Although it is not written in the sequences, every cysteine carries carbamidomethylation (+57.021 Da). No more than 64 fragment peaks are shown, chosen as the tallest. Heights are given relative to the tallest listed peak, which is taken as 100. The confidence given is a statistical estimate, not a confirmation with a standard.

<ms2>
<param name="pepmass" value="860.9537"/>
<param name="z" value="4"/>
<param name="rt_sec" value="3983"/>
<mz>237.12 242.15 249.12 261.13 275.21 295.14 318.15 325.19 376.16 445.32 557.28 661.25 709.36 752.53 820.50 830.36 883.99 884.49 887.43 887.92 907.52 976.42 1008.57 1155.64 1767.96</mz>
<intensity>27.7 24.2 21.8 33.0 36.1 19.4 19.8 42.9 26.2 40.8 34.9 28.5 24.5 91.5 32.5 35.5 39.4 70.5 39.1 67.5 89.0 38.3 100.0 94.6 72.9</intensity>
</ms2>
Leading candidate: LM(ox)DNQQFQFGHALKPQVSSIFTSFLDGLKK
How sure: 90%
Precursor error: +7.5 ppm
Bonds covered: 8 of 29
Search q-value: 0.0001
Species: Mus musculus
Fragment annotation: internal FT 249.12 | b2 261.13 | y2 275.21 | internal PQV 325.19 | b3 376.16 | y4 445.32 | y16(2+) 883.99 | y16(2+) isotope 884.49 | y8 907.52 | y9 1008.57 | y10 1155.64

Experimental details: The sample was prepared from Mus musculus. EVs isolated from conditioned media of GAN-KP cells; proteins analysed by LC-MS/MS on a Q Exactive and searched against SwissProt Mus musculus. Sample conditions: strain: GAN-KP gastric cancer cells; material: extracellular vesicles from conditioned medium. Proteins were cut into peptides with trypsin. Measurements were performed with Q Exactive as the instrument.